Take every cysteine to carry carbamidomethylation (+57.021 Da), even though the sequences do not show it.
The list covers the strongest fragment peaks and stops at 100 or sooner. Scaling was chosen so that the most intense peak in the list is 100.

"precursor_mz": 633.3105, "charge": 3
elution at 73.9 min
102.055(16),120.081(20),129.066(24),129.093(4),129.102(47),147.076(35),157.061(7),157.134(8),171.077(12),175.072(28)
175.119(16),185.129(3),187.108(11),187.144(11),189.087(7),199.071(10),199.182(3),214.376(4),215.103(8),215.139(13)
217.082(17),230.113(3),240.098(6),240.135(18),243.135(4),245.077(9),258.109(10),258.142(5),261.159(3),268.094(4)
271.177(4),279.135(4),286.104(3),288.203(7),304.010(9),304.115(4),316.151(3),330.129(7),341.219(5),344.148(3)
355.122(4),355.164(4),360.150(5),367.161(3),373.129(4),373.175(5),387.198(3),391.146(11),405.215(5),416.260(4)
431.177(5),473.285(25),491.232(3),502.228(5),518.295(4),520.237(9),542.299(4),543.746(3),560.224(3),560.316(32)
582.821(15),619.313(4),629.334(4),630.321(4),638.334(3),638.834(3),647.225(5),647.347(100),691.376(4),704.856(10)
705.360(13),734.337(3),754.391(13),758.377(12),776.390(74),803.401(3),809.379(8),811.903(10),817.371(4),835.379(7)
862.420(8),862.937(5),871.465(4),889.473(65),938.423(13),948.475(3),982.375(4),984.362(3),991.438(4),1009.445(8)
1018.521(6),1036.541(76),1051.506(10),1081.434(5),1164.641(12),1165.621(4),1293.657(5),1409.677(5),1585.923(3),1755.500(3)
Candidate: SSTDVDEKFLESSGQIR (very strong, 99%)
Molecular formula: C79H128N22O32
Error: +1.7 ppm
Matched intensity: 74%
Protein's organism: Helicobacter cinaedi
Residues the ladder does not order: D6-E7
Peak annotations:
- 175.119: y1+
- 288.203: y2+
- 416.260: y3+
- 473.285: y4+
- 560.316: y5+
- 647.347: y6+
- 776.390: y7+
- 889.473: y8+
- 1036.541: y9+
- 1164.641: y10+
- 582.821: y10++
- 704.856: y12++
- 754.391: y13++
- 811.903: y14++
- 175.072: b2+
- 391.146: b4+
- 1009.445: b9+
- 271.177: y2-NH3+
- 542.299: y5-H2O+
- 629.334: y6-H2O+
- 630.321: y6-NH3+
- 758.377: y7-H2O+
- 871.465: y8-H2O+
- 1018.521: y9-H2O+
- 638.334: y11-H2O++
- 638.834: y11-NH3++
- 157.061: b2-H2O+
- 258.109: b3-H2O+
- 991.438: b9-H2O+
- 147.076: a2+
- 171.077: int(ST-H2O)
- 187.108: int(DV-CO)
- 189.087: int(ST)
- 199.071: int(TD-H2O)
- 215.103: int(DV)
- 215.139: int(LE-CO)
- 217.082: int(TD)
- 240.135: int(EK-H2O)
- 243.135: int(LE)
- 245.077: int(DE)
- 258.142: int(EK)
- 261.159: int(FL)
- 286.104: int(STD-H2O)
- 304.115: int(STD)
- 316.151: int(TDV)
- 330.129: int(DVD)
- 344.148: int(VDE)
- 360.150: int(SSGQ)
- 405.215: int(EKF)
- 431.177: int(TDVD)
- 518.295: int(EKFL)
- 520.237: int(DEKF)
- 102.055: imm. E
- 120.081: imm. F
- 705.360: y12++ 13C

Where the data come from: Taxon: Helicobacter cinaedi CCUG 18818 = ATCC BAA-847. Experimental condition: strain: ATCC BAA-847. The peptides result from digestion with trypsin. The mass spectrometer was Q Exactive HF.